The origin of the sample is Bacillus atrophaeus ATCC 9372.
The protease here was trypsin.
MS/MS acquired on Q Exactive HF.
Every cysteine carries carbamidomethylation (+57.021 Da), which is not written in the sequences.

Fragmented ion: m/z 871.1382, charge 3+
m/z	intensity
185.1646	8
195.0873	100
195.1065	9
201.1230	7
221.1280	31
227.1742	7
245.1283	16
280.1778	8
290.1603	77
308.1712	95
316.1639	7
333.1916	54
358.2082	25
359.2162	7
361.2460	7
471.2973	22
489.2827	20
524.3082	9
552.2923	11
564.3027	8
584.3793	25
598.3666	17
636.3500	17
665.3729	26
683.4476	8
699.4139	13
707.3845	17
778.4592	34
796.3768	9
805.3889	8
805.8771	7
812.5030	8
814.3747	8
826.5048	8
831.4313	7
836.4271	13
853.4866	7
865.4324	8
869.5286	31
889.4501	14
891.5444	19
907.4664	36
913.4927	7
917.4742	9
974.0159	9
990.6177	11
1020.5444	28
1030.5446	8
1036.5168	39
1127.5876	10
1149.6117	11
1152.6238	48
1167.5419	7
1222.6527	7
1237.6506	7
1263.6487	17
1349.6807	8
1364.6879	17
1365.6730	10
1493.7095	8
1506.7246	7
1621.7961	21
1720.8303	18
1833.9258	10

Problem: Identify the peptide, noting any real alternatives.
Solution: HGIPFLLLVDDENKLAEAFGVWK (near certain)

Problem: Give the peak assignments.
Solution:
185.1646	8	?
195.0873	100	b2
195.1065	9	?
201.1230	7	?
221.1280	31	?
227.1742	7	internal-LL
245.1283	16	internal-PF
280.1778	8	a3
290.1603	77	b3-18
308.1712	95	b3
316.1639	7	y2-17
333.1916	54	y2
358.2082	25	?
359.2162	7	?
361.2460	7	?
471.2973	22	internal-IPFL
489.2827	20	y4
524.3082	9	?
552.2923	11	b5
564.3027	8	?
584.3793	25	internal-PFLLL
598.3666	17	?
636.3500	17	y5
665.3729	26	b6
683.4476	8	internal-PFLLLV
699.4139	13	?
707.3845	17	y6
778.4592	34	b7
796.3768	9	?
805.3889	8	?
805.8771	7	?
812.5030	8	?
814.3747	8	?
826.5048	8	?
831.4313	7	?
836.4271	13	y7
853.4866	7	?
865.4324	8	?
869.5286	31	?
889.4501	14	y8-18
891.5444	19	b8
907.4664	36	y8
913.4927	7	?
917.4742	9	y16^2+
974.0159	9	y17^2+
990.6177	11	b9
1020.5444	28	y9
1030.5446	8	y18^2+
1036.5168	39	?
1127.5876	10	?
1149.6117	11	?
1152.6238	48	y20^2+
1167.5419	7	?
1222.6527	7	?
1237.6506	7	y22^2+
1263.6487	17	?
1349.6807	8	?
1364.6879	17	?
1365.6730	10	?
1493.7095	8	?
1506.7246	7	?
1621.7961	21	y14
1720.8303	18	y15
1833.9258	10	y16
Likely interfering peptide: TFQTNIFSMFYLTK, 2+, precursor 870.94. Ions: y3 361.2460, y4 524.3082, y8 1036.5168, y10 1263.6487, y11 1364.6879, b12 1493.7095